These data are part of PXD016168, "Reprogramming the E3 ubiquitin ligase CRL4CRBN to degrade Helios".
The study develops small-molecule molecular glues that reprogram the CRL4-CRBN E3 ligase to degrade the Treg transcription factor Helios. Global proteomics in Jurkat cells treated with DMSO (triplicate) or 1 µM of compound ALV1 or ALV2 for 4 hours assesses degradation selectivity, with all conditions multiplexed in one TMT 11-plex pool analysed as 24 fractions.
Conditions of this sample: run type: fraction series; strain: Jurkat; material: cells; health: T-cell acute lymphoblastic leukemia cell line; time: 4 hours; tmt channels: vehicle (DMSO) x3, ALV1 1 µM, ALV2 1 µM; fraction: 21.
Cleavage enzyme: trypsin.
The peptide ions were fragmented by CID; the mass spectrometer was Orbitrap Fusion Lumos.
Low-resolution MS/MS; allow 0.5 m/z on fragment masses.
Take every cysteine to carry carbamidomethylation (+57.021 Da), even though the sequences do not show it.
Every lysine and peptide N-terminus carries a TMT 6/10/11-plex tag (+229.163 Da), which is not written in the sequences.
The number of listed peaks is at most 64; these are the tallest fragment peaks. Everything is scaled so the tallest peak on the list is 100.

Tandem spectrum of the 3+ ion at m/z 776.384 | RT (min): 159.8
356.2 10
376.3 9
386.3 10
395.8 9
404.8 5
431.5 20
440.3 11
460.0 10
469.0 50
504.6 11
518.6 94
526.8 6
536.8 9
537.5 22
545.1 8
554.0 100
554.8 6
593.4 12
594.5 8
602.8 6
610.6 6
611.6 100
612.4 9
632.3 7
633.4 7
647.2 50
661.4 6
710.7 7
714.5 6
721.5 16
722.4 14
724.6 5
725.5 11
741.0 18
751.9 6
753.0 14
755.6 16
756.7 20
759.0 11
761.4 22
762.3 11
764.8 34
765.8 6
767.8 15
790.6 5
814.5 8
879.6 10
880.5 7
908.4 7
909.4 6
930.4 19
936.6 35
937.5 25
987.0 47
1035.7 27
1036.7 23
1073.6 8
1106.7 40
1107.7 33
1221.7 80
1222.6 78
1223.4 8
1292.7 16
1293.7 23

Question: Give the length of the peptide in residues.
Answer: 19 residues long.

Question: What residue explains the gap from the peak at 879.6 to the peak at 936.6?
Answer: Gap: 57.0 | Match: glycine (G) | Residue mass: 57.0

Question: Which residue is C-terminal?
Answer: H (histidine).

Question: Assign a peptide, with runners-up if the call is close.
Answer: SLYQSAGVAPESFEYIEAH, probability 0.99

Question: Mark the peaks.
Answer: y(3)+ (356.2), b(5)++ (404.8), b(6)++ (440.3), b(7)++ (469.0), b(8)++ (518.6), b(9)-H2O++ (545.1), b(9)++ (554.0), b(3)+ (593.4), y(10)++ (611.6), y(5)+ (632.3), y(11)++ (647.2), b(12)++ (710.7), b(4)+ (721.5), y(6)+ (761.4), y(6)+ isotope (762.3), b(5)-H2O+ (790.6), b(6)+ (879.6), b(6)+ isotope (880.5), y(7)+ (908.4), b(15)++ (930.4), b(7)+ (936.6), b(7)+ isotope (937.5), b(16)++ (987.0), b(8)+ (1035.7), b(8)+ isotope (1036.7), b(9)+ (1106.7), b(9)+ isotope (1107.7), y(10)+ (1221.7), y(11)+ (1292.7)

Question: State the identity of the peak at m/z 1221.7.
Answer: The ion at m/z 1221.7 is y(10)+, corresponding to the last 10 residues (PESFEYIEAH), charge 1+.